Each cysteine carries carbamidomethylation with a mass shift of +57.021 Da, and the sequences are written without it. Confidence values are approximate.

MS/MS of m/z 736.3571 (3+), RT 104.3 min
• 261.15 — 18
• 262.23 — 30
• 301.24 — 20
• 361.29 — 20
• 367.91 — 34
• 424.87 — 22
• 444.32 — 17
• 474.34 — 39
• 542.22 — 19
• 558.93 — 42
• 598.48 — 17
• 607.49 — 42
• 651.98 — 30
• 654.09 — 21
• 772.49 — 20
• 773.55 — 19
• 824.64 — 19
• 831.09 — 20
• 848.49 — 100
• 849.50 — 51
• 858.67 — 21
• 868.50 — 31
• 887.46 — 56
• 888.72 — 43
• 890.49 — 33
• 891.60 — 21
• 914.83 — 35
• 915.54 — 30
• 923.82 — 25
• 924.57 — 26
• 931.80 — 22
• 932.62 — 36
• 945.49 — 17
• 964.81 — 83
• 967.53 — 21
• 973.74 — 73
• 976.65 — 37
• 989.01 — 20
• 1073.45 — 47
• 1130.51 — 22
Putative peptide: YHIQTEDWGTQNPYLVSR
Est. probability: 99%
Modified residues: none
Molecular formula: C99H143N27O31
Monoisotopic mass: 2206.0443 Da
Bonds covered: 12 of 17
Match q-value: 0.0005
From protein: Uncharacterized protein (Bd0164, Q6MRC4)
Position in protein: 18-35
Organism: Bdellovibrio bacteriovorus
Measured neutral mass: 2206.049 Da
Ions assigned: [(262.23, "y(2)+"), (361.29, "y(3)+"), (474.34, "y(4)+"), (367.91, "y(6)++"), (848.49, "y(7)+"), (424.87, "y(7)++"), (976.65, "y(8)+"), (301.24, "b(2)+"), (542.22, "b(4)+"), (772.49, "b(6)+"), (887.46, "b(7)+"), (444.32, "b(7)++"), (1073.45, "b(8)+"), (1130.51, "b(9)+"), (923.82, "b(15)++"), (973.74, "b(16)++"), (651.98, "y(11)-H2O++"), (824.64, "y(14)-H2O++"), (607.49, "b(10)-H2O++"), (858.67, "b(14)-H2O++"), (849.50, "y(7)+ isotope")]

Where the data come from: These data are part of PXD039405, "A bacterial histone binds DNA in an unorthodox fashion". Conditions of this sample: organism: Bdellovibrio bacteriovorus; material: cells; extract: sucrose gradient top fraction (soluble cytosolic proteins); method: LTQ Orbitrap Velos, CID, 120 min stepped gradient. The digestion used trypsin. How were the ions fragmented? By CID. Fragment tolerance: 0.5 m/z.